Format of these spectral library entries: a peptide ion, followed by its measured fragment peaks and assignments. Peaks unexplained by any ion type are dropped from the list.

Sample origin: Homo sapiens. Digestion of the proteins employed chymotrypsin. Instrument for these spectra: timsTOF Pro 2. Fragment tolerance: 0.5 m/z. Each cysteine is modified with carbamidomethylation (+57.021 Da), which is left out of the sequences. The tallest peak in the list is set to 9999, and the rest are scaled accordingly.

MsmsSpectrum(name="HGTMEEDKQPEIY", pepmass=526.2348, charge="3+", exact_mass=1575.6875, ions=[(698.33, 9999, "b12++"), (528.75, 2965, "b9++"), (689.33, 2617, "b12-H2O++"), (556.25, 1930, "b5"), (928.38, 1914, "b8"), (800.30, 1849, "b7"), (427.21, 1651, "b4"), (295.20, 1076, "y2"), (801.30, 1055, "b7 M+1"), (521.28, 1042, "y4"), (519.74, 920, "b9-H2O++"), (1056.44, 892, "b9"), (929.39, 735, "b8 M+1"), (892.45, 723, "y7"), (557.24, 698, "b5 M+1")])
Probability correct: 0.99

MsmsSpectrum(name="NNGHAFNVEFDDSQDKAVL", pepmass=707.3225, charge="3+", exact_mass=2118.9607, ions=[(945.90, 9999, "b17++"), (995.44, 7582, "b18++"), (755.34, 3808, "b7"), (983.43, 3427, "b9"), (1137.52, 2024, "y10"), (492.25, 1737, "b9++"), (854.40, 1677, "b8"), (427.73, 1664, "b8++"), (909.89, 1304, "b16++"), (623.29, 1291, "b11++ or b6-H2O"), (756.34, 1226, "b7 M+1"), (565.78, 1204, "b10++"), (845.84, 1183, "b15++"), (875.45, 1066, "y8"), (673.41, 1048, "y6"), (680.80, 823, "b12++"), (855.39, 797, "b8 M+1"), (760.44, 776, "y7")])
Probability correct: 0.99